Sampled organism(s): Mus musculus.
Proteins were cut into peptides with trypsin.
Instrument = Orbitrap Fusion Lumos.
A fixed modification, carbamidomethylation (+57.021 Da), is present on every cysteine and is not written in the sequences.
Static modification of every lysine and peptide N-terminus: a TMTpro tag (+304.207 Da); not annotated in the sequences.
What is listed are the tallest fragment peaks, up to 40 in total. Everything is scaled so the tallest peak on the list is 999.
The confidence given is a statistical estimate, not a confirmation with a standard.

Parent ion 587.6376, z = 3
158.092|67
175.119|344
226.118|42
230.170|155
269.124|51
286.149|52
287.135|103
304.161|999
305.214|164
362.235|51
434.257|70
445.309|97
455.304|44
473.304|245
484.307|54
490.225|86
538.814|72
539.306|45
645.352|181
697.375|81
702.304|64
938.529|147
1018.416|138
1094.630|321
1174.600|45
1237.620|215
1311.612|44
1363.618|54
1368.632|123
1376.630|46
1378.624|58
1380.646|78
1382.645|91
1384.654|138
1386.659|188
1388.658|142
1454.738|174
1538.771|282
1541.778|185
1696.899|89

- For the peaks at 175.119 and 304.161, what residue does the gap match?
  gap=129.042; residue=glutamate (E); residue mass=129.043

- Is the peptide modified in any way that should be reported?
  Yes, oxidation on M4.

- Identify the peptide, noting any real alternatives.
  EKEM(+15.99)EADER, secure

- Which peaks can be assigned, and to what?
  {"y1-17": 158.092, "y1": 175.119, "y2-18": 286.149, "y2-17": 287.135, "y2": 304.161, "tag ion": 305.214, "b1": 434.257, "y4": 490.225, "y6-64": 702.304}

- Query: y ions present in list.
  y1, y2 and y4.

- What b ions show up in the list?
  b1.

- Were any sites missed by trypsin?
  Missed cleavage count: 1; located after K2.

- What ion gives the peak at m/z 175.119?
  The signal at m/z 175.119 is annotated y1: the last residue (R), charge 1+.